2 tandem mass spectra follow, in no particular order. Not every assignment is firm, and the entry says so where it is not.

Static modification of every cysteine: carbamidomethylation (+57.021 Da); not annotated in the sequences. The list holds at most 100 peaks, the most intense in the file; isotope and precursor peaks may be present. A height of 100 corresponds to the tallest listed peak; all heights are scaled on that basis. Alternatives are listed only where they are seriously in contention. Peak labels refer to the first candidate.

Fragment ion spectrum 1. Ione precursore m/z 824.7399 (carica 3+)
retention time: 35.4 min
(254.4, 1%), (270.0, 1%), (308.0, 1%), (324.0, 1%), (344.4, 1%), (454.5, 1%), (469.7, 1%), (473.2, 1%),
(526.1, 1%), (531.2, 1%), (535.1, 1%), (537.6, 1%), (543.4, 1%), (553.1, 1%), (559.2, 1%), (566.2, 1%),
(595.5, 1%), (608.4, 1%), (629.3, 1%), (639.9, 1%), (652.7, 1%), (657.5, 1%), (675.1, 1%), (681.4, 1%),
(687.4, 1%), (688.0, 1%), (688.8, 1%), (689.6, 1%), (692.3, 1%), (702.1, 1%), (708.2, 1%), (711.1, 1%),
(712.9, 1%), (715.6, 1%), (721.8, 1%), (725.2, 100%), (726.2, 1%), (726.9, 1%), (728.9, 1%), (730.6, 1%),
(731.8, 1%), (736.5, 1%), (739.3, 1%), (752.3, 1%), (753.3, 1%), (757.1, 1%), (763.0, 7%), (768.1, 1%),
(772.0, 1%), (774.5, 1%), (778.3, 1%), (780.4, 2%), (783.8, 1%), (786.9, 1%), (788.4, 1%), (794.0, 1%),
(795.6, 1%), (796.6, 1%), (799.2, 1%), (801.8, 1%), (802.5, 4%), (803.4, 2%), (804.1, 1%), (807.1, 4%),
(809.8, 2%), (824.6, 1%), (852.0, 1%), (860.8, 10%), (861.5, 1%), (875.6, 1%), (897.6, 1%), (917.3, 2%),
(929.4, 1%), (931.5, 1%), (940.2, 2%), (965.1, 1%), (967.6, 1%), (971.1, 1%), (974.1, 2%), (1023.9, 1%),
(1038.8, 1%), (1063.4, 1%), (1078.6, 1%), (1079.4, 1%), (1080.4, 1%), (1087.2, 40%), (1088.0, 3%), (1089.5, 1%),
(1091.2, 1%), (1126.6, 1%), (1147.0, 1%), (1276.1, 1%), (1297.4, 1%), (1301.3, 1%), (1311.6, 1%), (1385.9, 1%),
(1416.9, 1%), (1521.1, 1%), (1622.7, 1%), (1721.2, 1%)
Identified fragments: no ion series assigned
Peptide: unassigned

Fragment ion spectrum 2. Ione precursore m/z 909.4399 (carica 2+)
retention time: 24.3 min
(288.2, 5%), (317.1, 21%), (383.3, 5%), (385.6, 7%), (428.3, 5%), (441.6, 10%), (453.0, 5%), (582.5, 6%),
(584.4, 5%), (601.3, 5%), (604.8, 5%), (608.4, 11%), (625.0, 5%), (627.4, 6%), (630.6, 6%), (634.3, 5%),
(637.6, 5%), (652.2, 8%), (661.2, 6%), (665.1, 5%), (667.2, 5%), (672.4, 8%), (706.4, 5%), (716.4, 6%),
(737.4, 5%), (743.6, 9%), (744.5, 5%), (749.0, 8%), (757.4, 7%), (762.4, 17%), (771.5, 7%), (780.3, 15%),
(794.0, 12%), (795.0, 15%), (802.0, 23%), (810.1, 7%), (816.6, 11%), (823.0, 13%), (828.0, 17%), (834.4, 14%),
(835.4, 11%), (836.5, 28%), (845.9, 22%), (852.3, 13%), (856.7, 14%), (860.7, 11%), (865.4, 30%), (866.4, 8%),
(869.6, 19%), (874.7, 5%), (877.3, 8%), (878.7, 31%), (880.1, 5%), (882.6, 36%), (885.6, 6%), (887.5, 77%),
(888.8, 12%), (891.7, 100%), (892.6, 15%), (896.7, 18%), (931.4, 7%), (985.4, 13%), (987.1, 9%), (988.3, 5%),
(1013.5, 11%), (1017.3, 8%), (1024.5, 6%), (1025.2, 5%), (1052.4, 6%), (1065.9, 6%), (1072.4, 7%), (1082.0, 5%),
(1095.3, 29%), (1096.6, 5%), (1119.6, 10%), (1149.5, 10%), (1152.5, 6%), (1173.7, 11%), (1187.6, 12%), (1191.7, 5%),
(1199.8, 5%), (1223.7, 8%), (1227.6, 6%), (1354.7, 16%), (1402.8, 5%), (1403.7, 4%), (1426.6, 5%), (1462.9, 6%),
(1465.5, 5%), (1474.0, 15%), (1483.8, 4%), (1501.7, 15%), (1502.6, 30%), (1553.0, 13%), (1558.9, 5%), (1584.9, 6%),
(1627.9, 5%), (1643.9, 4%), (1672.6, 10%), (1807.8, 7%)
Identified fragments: 887.5 (y8) | 1024.5 (y9) | 1095.3 (y10) | 1354.7 (y13) | 802.0 (y15++) | 652.2 (b6) | 931.4 (b9) | 627.4 (y6-H2O) | 869.6 (y8-H2O) | 1149.5 (y11-NH3) | 1584.9 (y15-H2O) | 706.4 (b7-NH3) | 317.1 (b3 or y3) | 1501.7 (y14 or b14)
Peptide: SQTFSTAADNQTQVGIK with a sodium ion in place of a proton (+21.982 Da); the site is not settled
P(correct): 90%

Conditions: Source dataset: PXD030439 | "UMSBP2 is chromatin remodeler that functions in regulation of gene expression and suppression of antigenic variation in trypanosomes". Species of origin: Trypanosoma brucei. The study examines whether the Trypanosoma brucei zinc-finger protein UMSBP2 acts as a chromatin remodeler. Proteins binding UMSBP2 were captured from cell lysate on an affinity column carrying UMSBP2, eluted with high salt, separated by SDS-PAGE, and gel bands were identified by LC-MS/MS. Sample details: material: cell lysate; treatment: affinity pull-down with TbUMSBP2 bait; extract: high-salt eluate, SDS-PAGE gel band, tryptic digest. For digestion, trypsin was used. Spectra were acquired by CID fragmentation; the instrument was LTQ Orbitrap. Fragment masses are of low resolution, good to about 0.5 m/z.